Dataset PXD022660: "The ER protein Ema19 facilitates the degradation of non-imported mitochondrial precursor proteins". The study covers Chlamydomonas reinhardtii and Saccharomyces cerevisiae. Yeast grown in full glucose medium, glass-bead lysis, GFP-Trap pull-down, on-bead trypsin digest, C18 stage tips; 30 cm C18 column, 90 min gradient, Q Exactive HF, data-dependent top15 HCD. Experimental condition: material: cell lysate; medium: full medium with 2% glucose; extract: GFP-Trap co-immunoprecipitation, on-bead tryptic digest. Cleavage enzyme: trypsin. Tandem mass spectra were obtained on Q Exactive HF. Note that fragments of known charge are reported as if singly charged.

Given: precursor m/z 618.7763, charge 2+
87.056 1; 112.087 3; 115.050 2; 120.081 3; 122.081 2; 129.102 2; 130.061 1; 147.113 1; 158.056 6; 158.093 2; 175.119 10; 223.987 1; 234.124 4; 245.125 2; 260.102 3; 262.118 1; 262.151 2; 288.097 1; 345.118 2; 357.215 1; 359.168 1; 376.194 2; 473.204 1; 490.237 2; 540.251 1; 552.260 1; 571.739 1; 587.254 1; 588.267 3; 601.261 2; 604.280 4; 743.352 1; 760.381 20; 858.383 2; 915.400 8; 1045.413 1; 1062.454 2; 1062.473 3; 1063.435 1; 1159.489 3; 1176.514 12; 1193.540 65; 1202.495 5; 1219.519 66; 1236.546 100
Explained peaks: y1 +R (175.12) | y2 +S (262.15) | y3 +N (376.19) | y4 +N (490.24) | y5 +N (604.28) | y6 +R (760.38) | y9++ +FGD (540.25) | b1 +[Carbamyl]-N (158.06) | y1-NH3 (158.09) | y2-NH3 (245.13) | y3-NH3 (359.17) | y5-NH3 (587.25) | y6-NH3 (743.35) | y7-NH3 (858.38) | y8-NH3 (915.40) | y9-NH3 (1062.47) | b2-NH3 (288.10) | b3-NH3 (345.12) | b9-NH3 (1045.41) | a1 (130.06) | parent (1236.55) | Imm-N (87.06) | Imm-R-NH3 (112.09) | Imm-F (120.08)
ID: [Carbamyl]-NFGDRNNNSR [90%]
Chemical formula: C47H73N21O19
Theoretical neutral mass: 1235.5392 Da
Error: -0.9 ppm
Cleavages seen: 7 of 9
Protein: Suppressor protein STM1 (STM1, P39015)
Residues: 221-230
Taxon: Saccharomyces cerevisiae
Measured neutral mass: 1235.538 Da
Stretches of unproven order: F2-D4